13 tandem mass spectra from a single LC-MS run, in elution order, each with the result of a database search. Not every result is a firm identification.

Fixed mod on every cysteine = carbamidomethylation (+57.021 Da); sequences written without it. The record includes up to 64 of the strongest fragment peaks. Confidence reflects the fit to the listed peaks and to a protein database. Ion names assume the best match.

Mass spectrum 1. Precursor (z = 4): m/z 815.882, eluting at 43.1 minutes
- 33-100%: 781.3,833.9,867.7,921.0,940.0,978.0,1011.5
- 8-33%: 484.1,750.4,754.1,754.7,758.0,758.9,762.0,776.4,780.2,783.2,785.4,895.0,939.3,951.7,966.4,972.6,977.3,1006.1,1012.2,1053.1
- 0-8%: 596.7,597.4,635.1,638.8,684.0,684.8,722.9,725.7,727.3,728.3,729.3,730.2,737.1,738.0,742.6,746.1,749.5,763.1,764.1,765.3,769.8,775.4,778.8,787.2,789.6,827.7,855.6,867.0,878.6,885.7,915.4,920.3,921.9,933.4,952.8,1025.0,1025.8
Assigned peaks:
b5-H2O or y9^2 484.1
y15^2 781.3
b15^2 785.4
b9 921.0
b9 13C 921.9
y27^3 939.3
y18^2 951.7
y9 966.4
y28^3 977.3
b10 978.0
Hits:
  DNTNGCTSAGPHFNPEGKTHGDRTAAVRHVG (99%)
Monoisotopic mass: 3259.4926 Da
Share of listed intensity explained: 31%
Species: Schizosaccharomyces pombe

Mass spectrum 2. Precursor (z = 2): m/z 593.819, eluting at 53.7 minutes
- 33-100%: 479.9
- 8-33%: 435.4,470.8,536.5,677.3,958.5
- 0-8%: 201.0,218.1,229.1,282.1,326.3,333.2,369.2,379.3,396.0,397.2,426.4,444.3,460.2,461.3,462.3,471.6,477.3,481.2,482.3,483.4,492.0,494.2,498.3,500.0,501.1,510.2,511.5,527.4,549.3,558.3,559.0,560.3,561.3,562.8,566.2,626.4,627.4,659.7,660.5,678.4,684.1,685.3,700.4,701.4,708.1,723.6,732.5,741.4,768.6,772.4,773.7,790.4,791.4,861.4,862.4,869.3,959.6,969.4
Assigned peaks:
b4 397.2
y4-NH3 444.3
y4 461.3
y9-H2O^2 470.8
y9^2 479.9
b5 510.2
y10^2 536.5
y6 677.3
y6 13C 678.4
y7 790.4
y7 13C 791.4
y8 861.4
y8 13C 862.4
y9 958.5
y9 13C 959.6
b9 969.4
Hits:
  DLPALSEKDKA (99%)
Monoisotopic mass: 1185.6241 Da
Share of listed intensity explained: 67%
Species: Schizosaccharomyces pombe

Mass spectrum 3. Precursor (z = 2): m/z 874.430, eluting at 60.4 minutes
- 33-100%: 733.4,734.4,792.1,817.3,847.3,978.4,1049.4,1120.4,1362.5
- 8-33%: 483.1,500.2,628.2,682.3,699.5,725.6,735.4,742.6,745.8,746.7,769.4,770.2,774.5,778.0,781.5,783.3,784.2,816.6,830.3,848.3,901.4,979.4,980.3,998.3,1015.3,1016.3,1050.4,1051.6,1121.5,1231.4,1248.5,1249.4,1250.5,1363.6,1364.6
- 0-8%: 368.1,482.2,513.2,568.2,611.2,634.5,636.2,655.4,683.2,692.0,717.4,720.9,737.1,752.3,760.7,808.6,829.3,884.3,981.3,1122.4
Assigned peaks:
b4-H2O 368.1
b5-H2O 482.2
b5-NH3 483.1
b5 500.2
b6-NH3 611.2
b6 628.2
y5 636.2
b7-NH3 682.3
b7-NH3 13C 683.2
y6 733.4
y6 13C 734.4
y13^2 745.8
b8-H2O 752.3
b8 770.2
y14^2 781.5
y15^2 817.3
y7-H2O 829.3
y7-NH3 830.3
y7 847.3
y7 13C 848.3
b9-NH3 884.3
b9 901.4
y8 978.4
y8 13C 979.4
b10-NH3 998.3
b10 1015.3
b10 13C 1016.3
y9 1049.4
y9 13C 1050.4
y10 1120.4
y10 13C 1121.5
y11-NH3 1231.4
y11 1248.5
y11 13C 1249.4
y12 1362.5
y12 13C 1363.6
Hits:
  DAAKNQAAMNPRNTVF (99%)
Monoisotopic mass: 1746.8472 Da
Share of listed intensity explained: 72%
Species: Schizosaccharomyces pombe

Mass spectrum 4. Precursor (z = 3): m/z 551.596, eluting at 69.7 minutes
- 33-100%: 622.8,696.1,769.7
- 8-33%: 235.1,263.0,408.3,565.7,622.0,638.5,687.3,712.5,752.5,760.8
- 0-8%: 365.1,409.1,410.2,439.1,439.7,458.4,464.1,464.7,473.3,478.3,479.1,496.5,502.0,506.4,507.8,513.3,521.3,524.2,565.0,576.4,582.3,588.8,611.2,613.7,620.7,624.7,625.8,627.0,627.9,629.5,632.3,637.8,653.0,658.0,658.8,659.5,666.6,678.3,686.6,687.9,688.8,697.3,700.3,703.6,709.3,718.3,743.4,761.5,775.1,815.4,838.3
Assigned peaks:
a2 235.1
b2 263.0
y7^2 408.3
b3 410.2
b4 524.2
y10^2 565.7
y11^2 622.8
y12-NH3^2 or y12-H2O^2 687.3
y12^2 696.1
b6 709.3
b12^2 712.5
y6 718.3
y13^2 or b13^2 769.7
y7 815.4
b7 838.3
Hits:
  DFFNGKEPCKSINP (99%)
Monoisotopic mass: 1651.7664 Da
Share of listed intensity explained: 62%

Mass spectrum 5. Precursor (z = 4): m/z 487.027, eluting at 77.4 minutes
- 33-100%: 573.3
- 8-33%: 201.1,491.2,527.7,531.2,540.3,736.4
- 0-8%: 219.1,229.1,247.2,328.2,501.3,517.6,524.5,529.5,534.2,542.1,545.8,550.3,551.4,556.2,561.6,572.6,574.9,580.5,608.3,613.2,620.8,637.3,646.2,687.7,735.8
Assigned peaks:
a2 201.1
b2 229.1
y13^3 or b13^3 491.2
y14^3 540.3
y15^3 573.3
y13^2 or b13^2 736.4
Hits:
  DIVFPTEIIGKRTRQAT (90%)
Monoisotopic mass: 1944.0793 Da
Share of listed intensity explained: 71%
Species: Schizosaccharomyces pombe

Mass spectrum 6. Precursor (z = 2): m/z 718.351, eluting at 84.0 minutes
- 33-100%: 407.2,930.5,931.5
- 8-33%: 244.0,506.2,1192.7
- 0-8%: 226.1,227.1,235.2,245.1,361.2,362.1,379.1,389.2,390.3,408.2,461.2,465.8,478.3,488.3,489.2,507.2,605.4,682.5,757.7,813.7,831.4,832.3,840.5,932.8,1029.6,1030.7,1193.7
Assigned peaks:
b2-NH3 227.1
b2 244.0
a3 379.1
b3-H2O 389.2
b3 407.2
b3 13C 408.2
a4 478.3
b4-H2O 488.3
b4-NH3 489.2
b4 506.2
b4 13C 507.2
y5 605.4
b7 831.4
b7 13C 832.3
y8 930.5
y8 13C 931.5
y9 1029.6
y9 13C 1030.7
y10 1192.7
y10 13C 1193.7
Hits:
  DQYVPEVSELEK (90%)
Monoisotopic mass: 1434.6878 Da
Share of listed intensity explained: 93%
Species: Schizosaccharomyces pombe

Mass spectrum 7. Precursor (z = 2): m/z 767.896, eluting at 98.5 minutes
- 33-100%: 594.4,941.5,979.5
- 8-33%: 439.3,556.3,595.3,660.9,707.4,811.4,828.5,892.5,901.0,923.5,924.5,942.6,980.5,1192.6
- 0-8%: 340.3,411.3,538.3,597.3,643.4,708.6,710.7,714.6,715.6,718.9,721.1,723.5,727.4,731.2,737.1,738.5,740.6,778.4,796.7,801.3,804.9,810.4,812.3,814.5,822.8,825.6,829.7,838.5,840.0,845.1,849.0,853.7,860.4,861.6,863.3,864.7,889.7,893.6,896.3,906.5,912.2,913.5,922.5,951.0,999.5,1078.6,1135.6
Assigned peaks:
b6-H2O 439.3
b7-H2O 538.3
b7 556.3
y5 594.4
y5 13C 595.3
b8 643.4
y14^2 660.9
y6 707.4
y6 13C 708.6
y7 778.4
b10-H2O 810.4
b10-NH3 811.4
b10-NH3 13C 812.3
b10 828.5
y8 892.5
y8 13C 893.6
a11 913.5
b11-H2O 923.5
b11 941.5
b11 13C 942.6
y9 979.5
y9 13C 980.5
y10 1078.6
y11 1135.6
y12 1192.6
Hits:
  DVGAGGVSNALPELVH (99%)
Monoisotopic mass: 1533.7787 Da
Share of listed intensity explained: 66%
Species: Schizosaccharomyces pombe

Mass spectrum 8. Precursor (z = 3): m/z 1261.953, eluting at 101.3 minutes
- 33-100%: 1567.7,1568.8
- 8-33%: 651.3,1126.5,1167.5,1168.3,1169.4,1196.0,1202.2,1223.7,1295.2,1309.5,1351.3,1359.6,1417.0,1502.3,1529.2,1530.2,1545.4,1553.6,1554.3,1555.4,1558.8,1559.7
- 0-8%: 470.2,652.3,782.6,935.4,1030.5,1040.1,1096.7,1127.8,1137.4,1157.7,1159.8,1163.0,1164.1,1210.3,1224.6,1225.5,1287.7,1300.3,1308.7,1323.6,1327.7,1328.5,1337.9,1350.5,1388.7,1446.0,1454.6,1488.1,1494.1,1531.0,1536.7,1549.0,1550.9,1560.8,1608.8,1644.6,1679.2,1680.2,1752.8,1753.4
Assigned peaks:
y6 651.3
y6 13C 652.3
y9-H2O 935.4
b10 1126.5
b21^2 1167.5
b22^2 or y35^3 1223.7
b24^2 1308.7
b25^2 1359.6
b30^2 1567.7
Hits:
  DIAKETARQLGMGTNIYNAERLGLTGGGNMPGSEVY (90%)
Monoisotopic mass: 3782.8356 Da
Share of listed intensity explained: 27%
Species: Schizosaccharomyces pombe

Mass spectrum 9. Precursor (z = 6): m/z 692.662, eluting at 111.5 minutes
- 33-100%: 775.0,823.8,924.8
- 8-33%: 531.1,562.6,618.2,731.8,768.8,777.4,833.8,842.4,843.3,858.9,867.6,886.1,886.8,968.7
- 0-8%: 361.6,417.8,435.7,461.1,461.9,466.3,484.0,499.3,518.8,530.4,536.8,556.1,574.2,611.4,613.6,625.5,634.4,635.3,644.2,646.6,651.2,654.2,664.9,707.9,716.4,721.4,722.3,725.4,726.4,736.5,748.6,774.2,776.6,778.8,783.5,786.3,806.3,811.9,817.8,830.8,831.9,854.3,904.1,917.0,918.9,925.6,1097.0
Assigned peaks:
y9^2 531.1
y5 574.2
y6 721.4
y19^3 731.8
y21^3 823.8
b14^2 842.4
b22^3 or y23^3 886.1
y24^3 924.8
Hits:
  DHCAKKLLPWMDGMFEADEAYFKIHGEPLFSSHML (90%)
Monoisotopic mass: 4149.9250 Da
Share of listed intensity explained: 34%
Species: Schizosaccharomyces pombe

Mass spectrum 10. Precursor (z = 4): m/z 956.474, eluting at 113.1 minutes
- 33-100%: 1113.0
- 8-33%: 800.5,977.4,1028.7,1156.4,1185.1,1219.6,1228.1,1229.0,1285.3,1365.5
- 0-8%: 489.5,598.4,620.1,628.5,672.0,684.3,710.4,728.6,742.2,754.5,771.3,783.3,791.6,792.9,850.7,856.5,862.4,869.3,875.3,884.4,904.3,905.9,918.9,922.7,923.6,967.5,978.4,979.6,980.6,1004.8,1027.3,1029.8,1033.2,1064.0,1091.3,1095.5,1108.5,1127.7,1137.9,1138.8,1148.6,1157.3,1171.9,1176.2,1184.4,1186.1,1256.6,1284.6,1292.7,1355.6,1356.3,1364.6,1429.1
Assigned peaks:
b5 598.4
b7 754.5
b15^2 800.5
b9 967.5
y9 977.4
y9 13C 978.4
y18^2 1028.7
y19^2 1064.0
b10 1095.5
y10 1108.5
y20^2 1113.0
y21^2 1156.4
y23-NH3^2 or y23-H2O^2 1219.6
y23^2 1228.1
y12 1292.7
Hits:
  DPAKWGVNVQCLSGSPANMQVYQAIMPPHGRLMGL (99%)
Monoisotopic mass: 3821.8626 Da
Share of listed intensity explained: 45%
Species: Schizosaccharomyces pombe

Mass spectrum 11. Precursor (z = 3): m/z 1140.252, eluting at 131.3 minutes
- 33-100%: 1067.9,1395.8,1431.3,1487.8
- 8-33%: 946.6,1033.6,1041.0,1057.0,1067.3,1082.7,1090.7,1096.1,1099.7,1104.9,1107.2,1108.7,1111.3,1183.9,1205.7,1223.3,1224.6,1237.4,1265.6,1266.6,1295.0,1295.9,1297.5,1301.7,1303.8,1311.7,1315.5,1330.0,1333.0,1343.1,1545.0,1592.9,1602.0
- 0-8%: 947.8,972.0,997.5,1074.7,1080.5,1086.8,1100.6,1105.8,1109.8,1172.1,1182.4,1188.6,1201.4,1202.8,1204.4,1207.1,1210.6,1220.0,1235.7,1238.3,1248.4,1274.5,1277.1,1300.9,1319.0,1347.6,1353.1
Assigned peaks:
y9 946.6
b31^3 1067.9
b21-H2O^2 or y11-NH3 1099.7
b21^2 1108.7
b12 1183.9
b24^2 1237.4
b13 1311.7
b26^2 1330.0
Hits:
  DGIARISGLSNVQAEELVEFSSGIKGMALNLEA (60%)

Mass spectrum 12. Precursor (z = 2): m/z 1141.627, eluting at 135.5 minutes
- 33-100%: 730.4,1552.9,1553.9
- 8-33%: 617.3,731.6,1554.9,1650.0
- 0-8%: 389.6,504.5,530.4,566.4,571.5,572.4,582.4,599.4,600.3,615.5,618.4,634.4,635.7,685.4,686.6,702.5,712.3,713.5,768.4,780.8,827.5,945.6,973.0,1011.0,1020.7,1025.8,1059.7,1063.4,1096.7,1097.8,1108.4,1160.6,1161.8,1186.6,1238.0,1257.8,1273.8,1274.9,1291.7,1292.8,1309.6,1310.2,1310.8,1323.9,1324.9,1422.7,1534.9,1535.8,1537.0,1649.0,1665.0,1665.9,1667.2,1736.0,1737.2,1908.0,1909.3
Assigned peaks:
b5-H2O 599.4
b5 or y6-NH3 617.3
y6 634.4
a6 702.5
b6-NH3 713.5
b6 730.4
b6 13C 731.6
b13 1422.7
y15-H2O 1534.9
y15 1552.9
y15 13C 1553.9
b15 1649.0
y16 1665.9
b16 1736.0
b16 13C 1737.2
b18 1908.0
Hits:
  DIFQLLPPTAQVVLLSATMPQ (99%)
Monoisotopic mass: 2281.2392 Da
Share of listed intensity explained: 71%
Species: Schizosaccharomyces pombe

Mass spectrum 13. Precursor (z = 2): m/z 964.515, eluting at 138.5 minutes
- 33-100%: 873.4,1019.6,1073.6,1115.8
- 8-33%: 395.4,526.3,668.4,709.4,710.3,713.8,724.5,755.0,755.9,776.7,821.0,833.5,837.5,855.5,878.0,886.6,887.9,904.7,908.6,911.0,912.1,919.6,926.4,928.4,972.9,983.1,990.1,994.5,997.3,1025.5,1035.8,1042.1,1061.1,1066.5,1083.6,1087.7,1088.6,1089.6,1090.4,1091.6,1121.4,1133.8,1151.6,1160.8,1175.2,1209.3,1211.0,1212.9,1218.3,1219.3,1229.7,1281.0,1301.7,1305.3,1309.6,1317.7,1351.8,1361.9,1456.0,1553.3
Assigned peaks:
y7 724.5
y8 837.5
y9 908.6
b8 919.6
b10-H2O 1073.6
b10 1091.6
y12 1301.7
b12 1317.7
Hits:
  DLATILYETALLSSGFTL (90%)
Monoisotopic mass: 1927.0190 Da
Share of listed intensity explained: 12%
Species: Schizosaccharomyces pombe

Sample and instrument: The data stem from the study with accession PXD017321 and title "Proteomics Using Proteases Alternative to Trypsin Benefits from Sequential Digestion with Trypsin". Source species: Schizosaccharomyces pombe OY26. The study compares proteases alternative to trypsin (elastase, AspN, GluC, chymotrypsin, proteinase K), alone or in sequential digestion with trypsin, for protein identification and sequence coverage in fission yeast whole cell lysates. The runs deposited here are replicate digests of one lysate with AspN or GluC. Sample conditions: strain: oy26; material: whole cell lysate; extract: in-gel digest with AspN. Peptides were produced with Asp-N as the protease. Run on LTQ Orbitrap Elite, fragmented with CID. Expect fragment mass errors of up to 0.5 m/z.